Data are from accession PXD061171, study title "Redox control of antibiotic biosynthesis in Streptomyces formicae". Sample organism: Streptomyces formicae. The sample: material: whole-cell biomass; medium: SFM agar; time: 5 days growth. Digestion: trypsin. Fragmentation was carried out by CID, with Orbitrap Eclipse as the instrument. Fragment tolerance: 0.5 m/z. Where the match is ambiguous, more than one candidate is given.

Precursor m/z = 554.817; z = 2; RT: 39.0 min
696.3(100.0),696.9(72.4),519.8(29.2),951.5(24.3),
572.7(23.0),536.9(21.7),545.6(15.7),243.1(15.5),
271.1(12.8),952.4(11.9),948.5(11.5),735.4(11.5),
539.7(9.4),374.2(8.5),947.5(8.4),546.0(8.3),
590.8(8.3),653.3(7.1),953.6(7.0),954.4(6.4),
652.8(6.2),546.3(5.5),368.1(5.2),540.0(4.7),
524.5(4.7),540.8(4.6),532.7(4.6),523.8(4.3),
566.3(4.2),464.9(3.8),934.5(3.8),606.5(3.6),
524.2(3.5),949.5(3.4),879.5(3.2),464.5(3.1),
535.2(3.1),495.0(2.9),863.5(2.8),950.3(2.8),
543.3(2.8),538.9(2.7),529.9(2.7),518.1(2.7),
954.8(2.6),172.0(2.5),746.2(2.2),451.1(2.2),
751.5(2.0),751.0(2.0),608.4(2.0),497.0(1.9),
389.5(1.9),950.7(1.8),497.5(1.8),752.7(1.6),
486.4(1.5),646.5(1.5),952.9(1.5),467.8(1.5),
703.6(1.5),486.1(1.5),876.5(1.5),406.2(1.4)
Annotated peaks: 374.2: y3 | 606.5: b3 | 735.4: b4 | 863.5: b5 | 934.5: b6 | 243.1: y4-H2O²⁺ | 545.6: parent-H2O²⁺
Leading candidate: (tmtpro)-TSLEQAR (prob. 90%)
Molecular formula: C40[13C]7H82N12[15N]2O16; Calculated mass: 1107.6209 Da; Protein: Putative dipeptidase (KY5_3220c, A0A291Q9J8); Location: 2-8; Neutral mass: 1107.619 Da; Order not shown by the fragments: T1-L3